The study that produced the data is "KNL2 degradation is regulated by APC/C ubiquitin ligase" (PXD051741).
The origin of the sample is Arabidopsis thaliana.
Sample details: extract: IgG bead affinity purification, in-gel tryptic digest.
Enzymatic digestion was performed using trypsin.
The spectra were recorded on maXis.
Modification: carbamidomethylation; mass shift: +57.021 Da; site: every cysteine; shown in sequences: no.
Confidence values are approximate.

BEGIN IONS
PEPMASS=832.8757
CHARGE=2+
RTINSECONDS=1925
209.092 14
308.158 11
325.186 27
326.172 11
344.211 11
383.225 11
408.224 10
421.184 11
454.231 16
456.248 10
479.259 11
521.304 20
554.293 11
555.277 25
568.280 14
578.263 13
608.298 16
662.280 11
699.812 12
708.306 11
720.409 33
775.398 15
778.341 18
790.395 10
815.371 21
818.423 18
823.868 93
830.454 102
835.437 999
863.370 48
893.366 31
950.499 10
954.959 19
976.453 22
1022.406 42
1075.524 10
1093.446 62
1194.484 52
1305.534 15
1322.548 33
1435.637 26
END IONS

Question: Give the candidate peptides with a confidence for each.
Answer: QTIQTAEDEEVMDR
Match confidence: 99%

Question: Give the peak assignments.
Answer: 421.18 = y3 | 778.34 = y6 | 893.37 = y7 | 1022.41 = y8 | 1093.45 = y9 | 1194.48 = y10 | 1322.55 = y11 | 1435.64 = y12 | 1305.53 = y11-NH3 | 325.19 = b3-H2O | 326.17 = b3-NH3 | 454.23 = b4-NH3 | 554.29 = b5-H2O | 555.28 = b5-NH3 | 823.87 = parent-H2O^2